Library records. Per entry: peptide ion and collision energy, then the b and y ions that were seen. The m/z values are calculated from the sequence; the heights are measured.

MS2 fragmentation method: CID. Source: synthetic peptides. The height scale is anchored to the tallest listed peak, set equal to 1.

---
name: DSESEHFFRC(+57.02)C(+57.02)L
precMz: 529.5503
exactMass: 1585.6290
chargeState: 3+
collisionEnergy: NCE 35
m_z: [203.066, 292.133, 332.109, 343.125, 378.170, 416.659, 419.141, 451.704, 452.163, 520.234, 548.183, 568.244, 584.755, 608.264, 628.271, 648.259, 685.242, 692.792, 728.274, 736.308, 755.333, 832.311, 902.401, 1039.460]
int: [0.085, 0.006, 0.016, 0.205, 0.009, 0.241, 0.017, 0.078, 0.078, 0.170, 0.006, 0.011, 0.094, 0.028, 0.496, 0.031, 0.022, 1.000, 0.200, 0.074, 0.020, 0.007, 0.013, 0.001]
label: ["b2", "y2", "b3", "b6 2+", "y5 2+", "b7 2+", "b4", "y6 2+", "y3", "y7 2+", "b5", "b9 2+", "y8 2+", "y4", "y9 2+", "b10 2+", "b6", "y10 2+", "b11 2+", "y11 2+", "y5", "b7", "y6", "y7"]

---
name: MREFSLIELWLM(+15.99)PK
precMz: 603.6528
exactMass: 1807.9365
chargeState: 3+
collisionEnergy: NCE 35
m_z: [196.104, 209.099, 244.166, 282.634, 288.149, 326.150, 345.686, 382.692, 391.201, 402.228, 417.191, 439.234, 466.749, 503.755, 504.285, 523.291, 560.297, 564.260, 579.833, 623.349, 651.292, 653.337, 690.364, 696.883, 709.879, 761.405, 764.376, 783.396, 803.448, 831.923, 839.455, 877.460, 932.491, 1006.503, 1045.575, 1119.587, 1158.659, 1305.666, 1418.750]
int: [0.002, 0.009, 0.266, 0.006, 0.024, 0.016, 0.037, 0.022, 0.873, 0.105, 0.023, 0.107, 0.080, 0.219, 0.851, 0.089, 0.784, 0.064, 0.043, 0.011, 0.025, 0.672, 0.818, 0.026, 1.000, 0.022, 0.131, 0.659, 0.217, 0.025, 0.017, 0.102, 0.140, 0.273, 0.009, 0.068, 0.007, 0.027, 0.001]
label: ["y3 2+", "b3 2+", "y2", "b4 2+", "b2", "b5 2+", "y5 2+", "b6 2+", "y3", "y6 2+", "b3", "b7 2+", "y7 2+", "b8 2+", "y4", "y8 2+", "b9 2+", "b4", "y9 2+", "y10 2+", "b5", "b10 2+", "y5", "y11 2+", "b11 2+", "y12 2+", "b6", "b12 2+", "y6", "b13 2+", "y13 2+", "b7", "y7", "b8", "y8", "b9", "y9", "b10", "b11"]

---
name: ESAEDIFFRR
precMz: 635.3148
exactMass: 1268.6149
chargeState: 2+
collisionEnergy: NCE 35
m_z: [217.082, 288.119, 331.220, 369.724, 417.162, 427.238, 478.288, 491.759, 527.277, 532.189, 548.259, 570.793, 625.357, 645.273, 738.441, 792.341, 853.468, 939.409, 982.510, 1053.548, 1095.510]
int: [0.006, 0.011, 0.011, 1.000, 0.009, 0.357, 0.043, 0.035, 0.073, 0.051, 0.008, 0.639, 0.036, 0.004, 0.197, 0.005, 0.019, 0.004, 0.006, 0.004, 0.121]
label: ["b2", "b3", "y2", "y5 2+", "b4", "y6 2+", "y3", "y7 2+", "y8 2+", "b5", "b9 2+", "y9 2+", "y4", "b6", "y5", "b7", "y6", "b8", "y7", "y8", "b9"]

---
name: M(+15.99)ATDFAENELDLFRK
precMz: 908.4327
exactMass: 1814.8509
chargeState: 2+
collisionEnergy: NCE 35
m_z: [303.214, 320.127, 435.154, 450.282, 563.366, 582.223, 582.306, 617.825, 653.260, 678.393, 691.359, 748.873, 782.303, 791.477, 799.396, 834.915, 896.345, 920.520, 1025.388, 1034.563, 1138.472, 1163.605, 1234.643, 1253.499, 1366.583, 1381.711, 1496.738, 1513.651, 1597.786, 1668.823, 1669.753]
int: [0.090, 0.030, 0.363, 0.127, 1.000, 0.065, 0.065, 0.049, 0.082, 0.348, 0.453, 0.202, 0.112, 0.334, 0.411, 0.076, 0.033, 0.120, 0.103, 0.522, 0.064, 0.368, 0.477, 0.410, 0.046, 0.396, 0.122, 0.031, 0.066, 0.012, 0.036]
label: ["y2", "b3", "b4", "y3", "y4", "b5", "y9 2+", "y10 2+", "b6", "y5", "y11 2+", "y12 2+", "b7", "y6", "y13 2+", "y14 2+", "b8", "y7", "b9", "y8", "b10", "y9", "y10", "b11", "b12", "y11", "y12", "b13", "y13", "y14", "b14"]

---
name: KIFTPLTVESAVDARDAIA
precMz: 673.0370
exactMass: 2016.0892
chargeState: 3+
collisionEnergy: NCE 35
m_z: [195.131, 203.139, 242.186, 245.655, 273.156, 274.176, 294.181, 366.188, 389.203, 389.255, 401.247, 450.781, 451.241, 490.302, 515.303, 545.304, 559.278, 587.355, 594.337, 616.341, 643.871, 700.439, 701.385, 731.368, 764.404, 801.487, 814.928, 814.954, 830.437, 872.467, 888.462, 900.555, 901.474, 907.986, 945.004, 964.528, 988.506, 1029.598, 1116.630, 1117.548, 1187.667, 1216.617, 1286.735, 1401.762]
int: [0.001, 0.014, 0.003, 0.001, 0.001, 0.005, 0.002, 0.002, 0.012, 0.012, 0.013, 0.005, 0.005, 0.010, 0.017, 0.026, 0.027, 0.017, 0.024, 0.047, 0.628, 0.009, 0.025, 0.027, 0.006, 0.008, 0.067, 0.067, 0.039, 0.104, 0.023, 0.032, 0.022, 1.000, 0.030, 0.080, 0.005, 0.008, 0.003, 0.007, 0.001, 0.005, 0.001, 0.001]
label: ["b3 2+", "y2", "b2", "b4 2+", "y5 2+", "y3", "b5 2+", "y7 2+", "y4", "b3", "b7 2+", "b8 2+", "y9 2+", "b4", "b9 2+", "y5", "y11 2+", "b5", "b11 2+", "y6", "b12 2+", "b6", "b13 2+", "y7", "y15 2+", "b7", "y16 2+", "b15 2+", "y8", "b16 2+", "y17 2+", "b8", "y9", "b17 2+", "y18 2+", "b18 2+", "y10", "b9", "b10", "y11", "b11", "y12", "b12", "b13"]

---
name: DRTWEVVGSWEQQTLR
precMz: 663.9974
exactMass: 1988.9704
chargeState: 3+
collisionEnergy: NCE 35
m_z: [187.095, 195.129, 259.158, 272.135, 280.135, 288.203, 323.188, 344.656, 373.183, 387.709, 389.251, 394.190, 443.725, 472.235, 480.749, 515.751, 517.309, 524.265, 552.775, 559.262, 602.309, 645.368, 673.312, 688.305, 716.365, 737.341, 774.410, 787.373, 801.371, 809.405, 851.895, 859.928, 886.442, 937.979, 943.463, 960.490, 1030.495, 1047.522, 1104.543, 1203.612, 1216.575, 1345.617]
int: [0.005, 0.008, 0.019, 0.025, 0.017, 0.175, 0.028, 0.006, 0.038, 0.051, 0.267, 0.051, 0.248, 0.151, 0.106, 0.275, 0.264, 0.141, 0.169, 0.147, 0.153, 1.000, 0.137, 0.096, 0.076, 0.265, 0.462, 0.373, 0.349, 0.061, 0.290, 0.065, 0.382, 0.023, 0.146, 0.108, 0.213, 0.037, 0.105, 0.011, 0.063, 0.030]
label: ["b3 2+", "y3 2+", "y4 2+", "b2", "b4 2+", "y2", "y5 2+", "b5 2+", "b3", "y6 2+", "y3", "b6 2+", "b7 2+", "b8 2+", "y7 2+", "b9 2+", "y4", "y8 2+", "y9 2+", "b4", "y10 2+", "y5", "b11 2+", "b5", "y12 2+", "b12 2+", "y6", "b6", "b13 2+", "y13 2+", "b14 2+", "y14 2+", "b7", "y15 2+", "b8", "y7", "b9", "y8", "y9", "y10", "b10", "b11"]

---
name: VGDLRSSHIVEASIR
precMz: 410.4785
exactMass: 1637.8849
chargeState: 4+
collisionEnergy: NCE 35
m_z: [157.097, 175.119, 188.121, 223.640, 271.158, 272.124, 284.816, 288.161, 288.203, 308.847, 322.510, 337.695, 337.858, 355.533, 358.190, 375.235, 385.208, 394.237, 398.547, 418.902, 422.226, 426.720, 446.272, 456.597, 462.767, 483.262, 488.932, 494.939, 506.283, 513.946, 532.796, 541.309, 575.315, 597.317, 627.849, 628.341, 632.836, 674.383, 676.352, 684.391, 715.373, 787.467, 852.432, 1064.585]
int: [0.017, 0.011, 0.002, 0.009, 0.004, 0.075, 0.006, 0.014, 0.014, 0.002, 0.025, 0.037, 0.037, 0.106, 0.004, 0.044, 0.009, 0.040, 0.074, 0.003, 0.010, 0.114, 0.055, 0.569, 0.006, 0.154, 0.015, 0.163, 0.033, 1.000, 0.027, 0.016, 0.144, 0.027, 0.001, 0.003, 0.012, 0.048, 0.006, 0.001, 0.001, 0.005, 0.006, 0.001]
label: ["b2", "y1", "y3 2+", "y4 2+", "b5 2+", "b3", "b8 3+", "y5 2+", "y2", "y8 3+", "b9 3+", "y6 2+", "y9 3+", "b10 3+", "b7 2+", "y3", "b4", "y7 2+", "b11 3+", "y11 3+", "b12 3+", "b8 2+", "y4", "y12 3+", "y8 2+", "b9 2+", "b14 3+", "y13 3+", "y9 2+", "y14 3+", "b10 2+", "b5", "y5", "b11 2+", "y11 2+", "b6", "b12 2+", "y6", "b13 2+", "y12 2+", "b7", "y7", "b8", "b10"]

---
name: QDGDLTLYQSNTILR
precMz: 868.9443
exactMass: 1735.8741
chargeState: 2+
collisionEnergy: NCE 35
m_z: [244.093, 288.203, 301.114, 401.287, 416.141, 416.238, 497.769, 502.335, 529.225, 554.311, 604.835, 616.378, 630.273, 661.377, 703.410, 718.891, 743.357, 747.402, 804.915, 831.468, 906.420, 994.532, 1034.479, 1107.616, 1121.511, 1208.663, 1235.554, 1321.747, 1336.602, 1436.774, 1449.686, 1493.796, 1562.770, 1608.823]
int: [0.001, 0.070, 0.002, 0.055, 0.028, 0.028, 0.003, 0.085, 0.048, 0.002, 0.009, 0.121, 0.045, 0.022, 0.418, 0.003, 0.105, 0.016, 0.006, 0.544, 0.066, 1.000, 0.081, 0.484, 0.022, 0.420, 0.017, 0.097, 0.015, 0.011, 0.027, 0.041, 0.040, 0.005]
label: ["b2", "y2", "b3", "y3", "b4", "y7 2+", "y8 2+", "y4", "b5", "y9 2+", "y10 2+", "y5", "b6", "y11 2+", "y6", "y12 2+", "b7", "y13 2+", "y14 2+", "y7", "b8", "y8", "b9", "y9", "b10", "y10", "b11", "y11", "b12", "y12", "b13", "y13", "b14", "y14"]

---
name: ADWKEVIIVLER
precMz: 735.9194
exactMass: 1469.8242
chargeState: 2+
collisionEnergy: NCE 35
m_z: [304.162, 365.182, 373.151, 417.246, 421.279, 478.266, 501.246, 516.314, 527.800, 549.848, 584.342, 629.398, 630.288, 642.887, 700.401, 729.357, 742.482, 841.551, 842.441, 955.525, 970.593, 1054.593, 1098.688, 1167.677, 1284.767, 1296.720]
int: [0.017, 0.001, 0.038, 0.050, 0.001, 0.002, 0.025, 0.099, 0.003, 0.095, 0.004, 0.164, 0.117, 1.000, 0.040, 0.049, 0.225, 0.269, 0.180, 0.057, 0.525, 0.044, 0.057, 0.022, 0.005, 0.020]
label: ["y2", "b6 2+", "b3", "y3", "y7 2+", "b8 2+", "b4", "y4", "b9 2+", "y9 2+", "b10 2+", "y5", "b5", "y10 2+", "y11 2+", "b6", "y6", "y7", "b7", "b8", "y8", "b9", "y9", "b10", "y10", "b11"]

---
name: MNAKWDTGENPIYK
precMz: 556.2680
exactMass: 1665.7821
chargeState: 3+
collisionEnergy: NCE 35
m_z: [223.115, 246.091, 260.660, 310.176, 316.155, 317.128, 317.682, 373.668, 382.203, 410.714, 423.260, 424.192, 445.223, 452.703, 461.237, 517.224, 520.313, 574.245, 611.791, 622.772, 631.302, 634.356, 675.838, 679.314, 711.357, 746.329, 763.398, 768.378, 820.420, 847.377, 904.398, 921.468, 1033.441, 1036.495, 1147.484, 1222.574, 1357.620]
int: [0.002, 0.103, 0.045, 0.069, 0.003, 0.033, 0.042, 0.076, 0.019, 0.060, 0.020, 0.050, 0.013, 0.065, 0.074, 0.140, 0.258, 0.045, 0.027, 0.020, 0.024, 0.255, 0.099, 0.019, 0.716, 0.073, 0.091, 1.000, 0.154, 0.039, 0.031, 0.041, 0.015, 0.013, 0.005, 0.005, 0.001]
label: ["b4 2+", "b2", "y4 2+", "y2", "b5 2+", "b3", "y5 2+", "b6 2+", "y6 2+", "y7 2+", "y3", "b7 2+", "b4", "b8 2+", "y8 2+", "b9 2+", "y4", "b10 2+", "y10 2+", "b11 2+", "b5", "y5", "y11 2+", "b12 2+", "y12 2+", "b6", "y6", "y13 2+", "y7", "b7", "b8", "y8", "b9", "y9", "b10", "y10", "b12"]

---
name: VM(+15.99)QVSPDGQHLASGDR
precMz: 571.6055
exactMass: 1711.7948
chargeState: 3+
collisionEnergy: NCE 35
m_z: [175.119, 217.603, 247.111, 253.122, 290.146, 347.167, 375.170, 378.193, 434.199, 442.223, 470.733, 474.238, 505.237, 528.247, 548.248, 561.270, 576.773, 604.790, 618.321, 620.289, 640.309, 658.323, 669.823, 683.825, 712.335, 733.853, 755.379, 769.849, 773.350, 807.370, 830.371, 883.438, 940.460, 958.430, 1055.486, 1095.489, 1152.539, 1239.571, 1338.640]
int: [0.019, 0.001, 0.193, 0.001, 0.002, 0.023, 0.158, 0.050, 0.044, 0.002, 0.319, 0.195, 0.137, 0.048, 0.032, 0.051, 0.115, 0.035, 0.067, 0.635, 0.016, 0.003, 0.327, 0.004, 0.004, 1.000, 0.059, 0.043, 0.054, 0.029, 0.002, 0.004, 0.041, 0.011, 0.005, 0.001, 0.023, 0.016, 0.001]
label: ["y1", "y4 2+", "b2", "y5 2+", "y2", "y3", "b3", "y7 2+", "y4", "y8 2+", "y9 2+", "b4", "y5", "y10 2+", "b10 2+", "b5", "y11 2+", "b11 2+", "y6", "y12 2+", "b12 2+", "b6", "y13 2+", "b13 2+", "b14 2+", "y14 2+", "y7", "b15 2+", "b7", "y15 2+", "b8", "y8", "y9", "b9", "y10", "b10", "y11", "y12", "y13"]

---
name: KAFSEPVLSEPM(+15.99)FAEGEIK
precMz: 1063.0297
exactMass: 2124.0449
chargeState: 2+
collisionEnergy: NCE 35
m_z: [347.208, 389.239, 434.240, 446.261, 480.263, 519.252, 563.282, 575.304, 593.311, 627.290, 646.341, 660.335, 666.829, 683.832, 733.366, 759.404, 775.882, 781.892, 793.409, 840.403, 846.413, 868.914, 872.488, 889.930, 933.435, 940.444, 959.520, 963.464, 989.977, 998.982, 1037.497, 1088.562, 1166.540, 1185.615, 1253.572, 1332.650, 1366.656, 1465.724, 1479.719, 1550.756, 1562.777, 1679.799, 1691.820, 1736.820, 1778.852, 1865.863, 1925.920, 1978.947, 1996.957]
int: [0.014, 0.012, 0.026, 0.075, 0.004, 0.004, 0.355, 0.046, 0.011, 0.002, 0.056, 0.012, 0.015, 0.005, 0.006, 0.151, 0.021, 0.084, 0.051, 0.021, 0.031, 0.018, 0.357, 0.027, 0.081, 0.008, 0.158, 0.057, 0.092, 0.043, 0.617, 0.446, 0.186, 0.007, 0.525, 0.029, 0.264, 0.058, 0.034, 0.060, 1.000, 0.096, 0.066, 0.011, 0.063, 0.082, 0.010, 0.019, 0.016]
label: ["b3", "y3", "b4", "y4", "b9 2+", "y9 2+", "b5", "y5", "b11 2+", "y11 2+", "y6", "b6", "b12 2+", "y12 2+", "y13 2+", "b7", "b14 2+", "y14 2+", "y7", "b15 2+", "y15 2+", "b16 2+", "b8", "y16 2+", "b17 2+", "y8", "b9", "y17 2+", "b18 2+", "y18 2+", "y9", "b10", "y10", "b11", "y11", "b12", "y12", "y13", "b13", "b14", "y14", "b15", "y15", "b16", "y16", "b17", "y17", "b18", "y18"]

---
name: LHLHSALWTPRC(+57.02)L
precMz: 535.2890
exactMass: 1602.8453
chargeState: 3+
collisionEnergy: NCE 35
m_z: [251.150, 273.147, 292.133, 294.666, 323.671, 330.185, 364.234, 386.727, 416.710, 448.234, 473.252, 479.767, 501.293, 508.771, 530.290, 545.286, 552.287, 578.817, 588.325, 620.816, 646.334, 656.867, 659.362, 677.358, 736.883, 745.888, 772.446, 832.413, 945.497, 958.526, 1016.535, 1059.573, 1103.567, 1240.625]
int: [0.114, 0.131, 0.011, 0.016, 0.188, 0.136, 0.038, 0.342, 0.161, 0.038, 0.057, 1.000, 0.036, 0.087, 0.005, 0.960, 0.009, 0.005, 0.014, 0.011, 0.530, 0.011, 0.151, 0.097, 0.072, 0.023, 0.266, 0.281, 0.037, 0.069, 0.003, 0.027, 0.003, 0.001]
label: ["b2", "y4 2+", "y2", "b5 2+", "y5 2+", "b6 2+", "b3", "b7 2+", "y6 2+", "y3", "y7 2+", "b8 2+", "b4", "y8 2+", "b9 2+", "y4", "y9 2+", "b10 2+", "b5", "y10 2+", "y5", "b11 2+", "b6", "y11 2+", "b12 2+", "y12 2+", "b7", "y6", "y7", "b8", "y8", "b9", "y9", "y10"]

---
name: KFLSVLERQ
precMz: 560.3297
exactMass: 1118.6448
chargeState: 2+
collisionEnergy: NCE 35
m_z: [273.156, 276.171, 288.181, 303.178, 322.690, 366.206, 389.255, 409.245, 422.748, 432.220, 476.287, 487.295, 496.282, 545.304, 575.355, 644.373, 688.439, 731.405, 817.482, 844.489, 973.583, 991.557]
int: [0.007, 0.117, 0.008, 0.132, 0.009, 0.008, 0.121, 0.020, 0.014, 0.221, 0.082, 0.380, 0.299, 0.846, 0.124, 0.262, 0.119, 0.896, 0.086, 0.960, 0.286, 1.000]
label: ["y4 2+", "b2", "b5 2+", "y2", "y5 2+", "y6 2+", "b3", "b7 2+", "y7 2+", "y3", "b4", "b8 2+", "y8 2+", "y4", "b5", "y5", "b6", "y6", "b7", "y7", "b8", "y8"]